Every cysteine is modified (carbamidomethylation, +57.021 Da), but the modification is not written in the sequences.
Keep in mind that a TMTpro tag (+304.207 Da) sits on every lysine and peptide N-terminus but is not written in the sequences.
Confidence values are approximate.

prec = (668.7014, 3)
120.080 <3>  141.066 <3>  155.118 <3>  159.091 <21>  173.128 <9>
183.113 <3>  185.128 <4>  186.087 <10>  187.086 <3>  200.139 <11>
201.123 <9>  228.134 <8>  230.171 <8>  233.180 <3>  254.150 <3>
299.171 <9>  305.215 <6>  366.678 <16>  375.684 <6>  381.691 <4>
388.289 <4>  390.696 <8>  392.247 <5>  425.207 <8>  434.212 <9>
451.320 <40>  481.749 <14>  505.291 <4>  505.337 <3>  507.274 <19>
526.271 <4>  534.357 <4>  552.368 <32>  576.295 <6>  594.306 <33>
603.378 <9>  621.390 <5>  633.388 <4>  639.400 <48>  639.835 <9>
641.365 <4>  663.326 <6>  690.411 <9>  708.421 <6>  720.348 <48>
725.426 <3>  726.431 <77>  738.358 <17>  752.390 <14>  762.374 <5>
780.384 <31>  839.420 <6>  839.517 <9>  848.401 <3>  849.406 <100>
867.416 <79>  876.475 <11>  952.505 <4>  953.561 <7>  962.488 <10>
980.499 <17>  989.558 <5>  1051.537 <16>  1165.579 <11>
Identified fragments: 159.091: imm W; 173.128: int(SL-28); 183.113: int(SL-18); 185.128: int(LA); 186.087: int(AN); 200.139: int(NL-28); 201.123: int(SL); 228.134: int(NL); 299.171: int(LAN); 305.215: cleaved tag; 392.247: b1; 451.320: y1; 507.274: b2; 534.357: y2-18; 552.368: y2; 576.295: b3-18; 594.306: b3; 621.390: y3-18; 639.400: y3; 708.421: y4-18; 726.431: y4; 752.390: a4; 762.374: b4-18; 780.384: b4; 839.420: a5; 839.517: y5; 849.406: b5-18; 867.416: b5; 952.505: a6; 953.561: y6; 962.488: b6-18; 980.499: b6; 1051.537: b7; 1165.579: b8
Shortlist:
1. SDSWSLANLSSTK (very high, 99%)
Precursor error: +0.2 ppm
Share of listed intensity explained: 74%
Cleavages seen: 12 of 12
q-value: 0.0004
Protein: Rabankyrin-5 (ANKFY1, Q9P2R3)
Location: 90-102
Species: Homo sapiens
Precursor neutral mass: 2003.082 Da
Order not fixed by the main ion series: none

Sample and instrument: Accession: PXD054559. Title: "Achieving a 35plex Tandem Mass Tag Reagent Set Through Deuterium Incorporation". The sample is from Homo sapiens. Protease: trypsin. The technique used to fragment the peptides was HCD.